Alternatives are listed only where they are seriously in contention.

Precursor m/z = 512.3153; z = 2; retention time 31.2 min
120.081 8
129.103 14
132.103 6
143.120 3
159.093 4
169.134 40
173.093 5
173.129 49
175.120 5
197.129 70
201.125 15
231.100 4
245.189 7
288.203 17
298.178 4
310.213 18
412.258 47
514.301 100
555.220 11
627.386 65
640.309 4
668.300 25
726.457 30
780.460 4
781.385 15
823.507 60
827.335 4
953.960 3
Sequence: SLPVIPELR (confidence 65%); alternatively SLPVLPELR (confidence 35%)
Leucine and isoleucine cannot be told apart here.
Annotation for the leading candidate:
  169.13 int. PV-CO
  173.13 a2
  175.12 y1
  197.13 int. PV
  201.13 b2
  288.20 y2
  298.18 b3
  310.21 int. LPV
  412.26 y7^2+
  514.30 y4
  627.39 y5
  726.46 y6
  823.51 y7

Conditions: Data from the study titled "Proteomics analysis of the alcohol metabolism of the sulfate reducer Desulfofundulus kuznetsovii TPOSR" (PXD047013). Species sampled: Desulfofundulus sp. TPOSR. Recorded for this sample: strain: TPOSR (DSM 110707); genome: GCF_011393055.1; material: cells; treatment: methanol (20 mM) as electron donor; time: mid-exponential phase. The protease here was trypsin. Peptides were fragmented with HCD and the spectra were recorded on Orbitrap Exploris 480.